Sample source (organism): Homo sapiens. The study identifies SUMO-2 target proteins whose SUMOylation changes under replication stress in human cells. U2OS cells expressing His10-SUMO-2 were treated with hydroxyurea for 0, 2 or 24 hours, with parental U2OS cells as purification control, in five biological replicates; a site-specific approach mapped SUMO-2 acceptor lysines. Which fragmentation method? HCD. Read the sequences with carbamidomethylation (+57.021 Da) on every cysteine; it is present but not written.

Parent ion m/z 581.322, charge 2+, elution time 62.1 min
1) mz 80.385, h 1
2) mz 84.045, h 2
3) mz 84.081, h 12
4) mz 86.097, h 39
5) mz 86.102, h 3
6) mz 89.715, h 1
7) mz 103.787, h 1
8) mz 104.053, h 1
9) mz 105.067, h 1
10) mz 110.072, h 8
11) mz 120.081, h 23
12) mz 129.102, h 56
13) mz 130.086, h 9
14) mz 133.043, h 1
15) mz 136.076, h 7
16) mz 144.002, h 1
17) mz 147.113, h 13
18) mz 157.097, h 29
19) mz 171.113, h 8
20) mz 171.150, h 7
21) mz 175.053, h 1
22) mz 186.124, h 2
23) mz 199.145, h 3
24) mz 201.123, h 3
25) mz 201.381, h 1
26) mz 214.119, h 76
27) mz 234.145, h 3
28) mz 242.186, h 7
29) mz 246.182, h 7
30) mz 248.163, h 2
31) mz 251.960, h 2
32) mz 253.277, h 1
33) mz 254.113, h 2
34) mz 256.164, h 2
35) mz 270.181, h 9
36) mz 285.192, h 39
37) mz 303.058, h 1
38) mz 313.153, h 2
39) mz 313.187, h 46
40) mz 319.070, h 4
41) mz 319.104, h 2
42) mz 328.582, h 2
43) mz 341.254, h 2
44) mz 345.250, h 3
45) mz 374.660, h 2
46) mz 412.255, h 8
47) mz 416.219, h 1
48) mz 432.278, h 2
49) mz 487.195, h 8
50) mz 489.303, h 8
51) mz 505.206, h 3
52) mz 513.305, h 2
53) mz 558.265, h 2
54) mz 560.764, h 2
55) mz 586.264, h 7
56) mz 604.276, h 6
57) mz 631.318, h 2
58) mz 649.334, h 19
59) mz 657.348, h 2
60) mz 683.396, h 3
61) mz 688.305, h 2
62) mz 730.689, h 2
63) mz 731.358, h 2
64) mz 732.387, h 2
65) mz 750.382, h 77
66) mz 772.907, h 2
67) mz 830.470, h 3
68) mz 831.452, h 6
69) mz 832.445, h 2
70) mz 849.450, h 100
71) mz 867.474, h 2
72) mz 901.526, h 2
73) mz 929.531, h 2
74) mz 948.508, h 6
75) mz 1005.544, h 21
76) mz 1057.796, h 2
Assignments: immonium K-17 at 84.081 | immonium L/I at 86.097 | a1 at 129.102 | y1-17 at 130.086 | immonium C(cam) at 133.043 | y1 at 147.113 | b1 at 157.097 | internal VV-28 at 171.150 | a2 at 186.124 | internal VV at 199.145 | internal VT at 201.123 | b2 at 214.119 | y2 at 246.182 | internal GVV at 256.164 | a3 at 285.192 | b3 at 313.187 | internal TCG at 319.104 | y3 at 345.250 | b4 at 412.255 | y8-18^2 at 416.219 | y4 at 432.278 | y5 at 489.303 | b5 at 513.305 | y6-18 at 631.318 | y6 at 649.334 | y7 at 750.382 | y8 at 849.450 | y10 at 1005.544
Interpretation: [+43.0058]-LGVVTCGSVVK (prob. 99%)
Mods: carbamylation on the N-terminus
Molecular formula: C49H88N14O16S
Calculated mass: 1160.6223 Da
Protein match: Stromal cell-derived factor 2 (SDF2, Q99470)
Residues: 21-31
Protein's organism: Homo sapiens
Precursor neutral mass: 1160.629 Da